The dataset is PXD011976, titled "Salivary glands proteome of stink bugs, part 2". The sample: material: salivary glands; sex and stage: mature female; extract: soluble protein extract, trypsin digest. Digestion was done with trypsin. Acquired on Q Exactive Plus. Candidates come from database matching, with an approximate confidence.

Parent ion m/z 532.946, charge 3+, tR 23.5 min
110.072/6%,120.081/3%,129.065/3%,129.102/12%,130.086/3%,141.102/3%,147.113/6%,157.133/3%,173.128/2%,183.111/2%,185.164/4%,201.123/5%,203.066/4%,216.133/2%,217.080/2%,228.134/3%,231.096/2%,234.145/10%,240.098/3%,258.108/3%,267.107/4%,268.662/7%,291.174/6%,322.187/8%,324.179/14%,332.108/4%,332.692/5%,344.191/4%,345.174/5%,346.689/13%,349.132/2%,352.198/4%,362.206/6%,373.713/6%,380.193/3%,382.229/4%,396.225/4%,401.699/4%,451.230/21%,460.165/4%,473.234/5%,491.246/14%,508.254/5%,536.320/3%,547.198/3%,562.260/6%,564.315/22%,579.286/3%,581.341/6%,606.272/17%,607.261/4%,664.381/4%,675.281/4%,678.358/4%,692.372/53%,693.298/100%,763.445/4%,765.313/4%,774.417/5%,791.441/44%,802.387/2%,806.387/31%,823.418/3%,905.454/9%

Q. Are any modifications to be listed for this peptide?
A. Nope.

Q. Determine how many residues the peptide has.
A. 14 residues long.

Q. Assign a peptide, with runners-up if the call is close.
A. AIHEIQVISDEQSK
Certainty: 99%

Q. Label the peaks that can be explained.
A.
110.072  imm(H)
129.102  y1-18
130.086  y1-17
147.113  y1
157.133  a2
173.128  int IS-28
183.111  int IS-18
201.123  int IS
203.066  int SD
216.133  y2-18
228.134  int QV
234.145  y2
240.098  int EQ-18
258.108  int EQ
267.107  int HE
322.187  b3
332.108  int SDE
344.191  y3-18
345.174  y3-17
346.689  b6^2
362.206  y3
380.193  int IHE
396.225  b7^2
451.230  b4
460.165  int SDEQ
473.234  y4-18
491.246  y4
508.254  y9-18^2
536.320  a5
564.315  b5
606.272  y5
664.381  a6
692.372  b6
693.298  y6
763.445  a7
774.417  b7-17
791.441  b7
806.387  y7
905.454  y8

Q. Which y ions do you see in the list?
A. y1, y2, y3, y4, y5, y6, y7 and y8.

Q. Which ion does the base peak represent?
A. That peak, m/z 693.298, is y6: the last 6 residues (SDEQSK), charge 1+.

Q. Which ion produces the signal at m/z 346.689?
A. m/z 346.689 is identified as b6^2, representing the first 6 residues (AIHEIQ), charge 2+.